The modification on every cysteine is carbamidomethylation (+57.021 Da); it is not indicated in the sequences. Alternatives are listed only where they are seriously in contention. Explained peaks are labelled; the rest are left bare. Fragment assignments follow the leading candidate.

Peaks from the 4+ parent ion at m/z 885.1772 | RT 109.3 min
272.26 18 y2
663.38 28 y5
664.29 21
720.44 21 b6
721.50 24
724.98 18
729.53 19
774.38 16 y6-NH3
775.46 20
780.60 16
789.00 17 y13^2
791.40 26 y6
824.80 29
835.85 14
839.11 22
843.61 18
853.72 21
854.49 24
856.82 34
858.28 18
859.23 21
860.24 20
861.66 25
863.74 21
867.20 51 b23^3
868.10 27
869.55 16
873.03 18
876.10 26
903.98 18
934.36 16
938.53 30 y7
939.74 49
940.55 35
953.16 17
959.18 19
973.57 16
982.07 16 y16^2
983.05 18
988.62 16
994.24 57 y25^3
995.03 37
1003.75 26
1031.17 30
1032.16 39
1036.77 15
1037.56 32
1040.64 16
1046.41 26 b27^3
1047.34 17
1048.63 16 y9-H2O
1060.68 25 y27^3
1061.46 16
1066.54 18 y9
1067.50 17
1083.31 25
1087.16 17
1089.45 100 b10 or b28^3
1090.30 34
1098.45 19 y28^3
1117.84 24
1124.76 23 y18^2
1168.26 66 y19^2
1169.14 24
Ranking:
1) DEIAKYPNASISWVQEEHKNMGAFQYVEPR with an M+1 precursor - probable
Elemental formula: C158H234N42O49S; Calculated monoisotopic mass: 3535.6831 Da; Bond coverage: 14 of 29

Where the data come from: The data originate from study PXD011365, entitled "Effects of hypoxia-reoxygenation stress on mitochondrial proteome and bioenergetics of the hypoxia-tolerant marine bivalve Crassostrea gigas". Sample from Magallana gigas. Recorded for this sample: material: gill mitochondria; extract: phosphoprotein-enriched mitochondrial proteins. The proteins had been digested by trypsin. The method of fragmentation was CID. Fragments were measured at unit resolution, so match them within 0.5 m/z.